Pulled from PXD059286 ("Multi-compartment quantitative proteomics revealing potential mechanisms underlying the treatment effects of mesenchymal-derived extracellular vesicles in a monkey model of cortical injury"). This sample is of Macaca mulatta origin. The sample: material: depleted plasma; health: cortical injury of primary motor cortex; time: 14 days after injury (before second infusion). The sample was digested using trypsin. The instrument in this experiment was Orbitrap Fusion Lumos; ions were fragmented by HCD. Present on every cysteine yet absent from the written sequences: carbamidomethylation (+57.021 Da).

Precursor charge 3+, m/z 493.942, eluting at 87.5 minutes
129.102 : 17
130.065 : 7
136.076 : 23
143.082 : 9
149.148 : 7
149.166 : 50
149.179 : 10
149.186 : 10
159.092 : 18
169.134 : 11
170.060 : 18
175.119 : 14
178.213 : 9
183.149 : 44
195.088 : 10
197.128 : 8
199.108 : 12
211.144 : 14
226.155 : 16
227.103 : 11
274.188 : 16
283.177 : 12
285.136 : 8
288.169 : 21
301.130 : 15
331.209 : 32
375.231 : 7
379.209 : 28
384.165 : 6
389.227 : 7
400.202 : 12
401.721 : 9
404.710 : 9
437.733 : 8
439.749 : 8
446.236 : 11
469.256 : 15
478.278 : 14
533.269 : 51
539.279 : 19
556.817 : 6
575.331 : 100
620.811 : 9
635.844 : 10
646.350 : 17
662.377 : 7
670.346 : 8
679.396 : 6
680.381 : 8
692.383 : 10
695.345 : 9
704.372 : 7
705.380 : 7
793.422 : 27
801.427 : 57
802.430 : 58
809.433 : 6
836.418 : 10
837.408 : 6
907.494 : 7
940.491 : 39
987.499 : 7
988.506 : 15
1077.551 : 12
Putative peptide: PLGPKWPEPVFGR
Confidence: 99%
PTMs: none
Calculated monoisotopic mass: 1478.8034 Da
Share of listed intensity explained: 39%
Bonds covered: 8 of 12
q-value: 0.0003
Residues whose order the peaks leave open: P1-L2, G3-K5, F11-G12
Explained peaks: y1 (175.119) | y3 (379.209) | y4 (478.278) | y5 (575.331) | y5^2+ (288.169) | y6 (704.372) | y7 (801.427) | y8 (987.499) | b2 (211.144) | b6 (679.396) | a2 (183.149) | internal GPK (283.177) | internal GPKW (469.256) | imm. W (159.092) | y7 iso1 (802.430)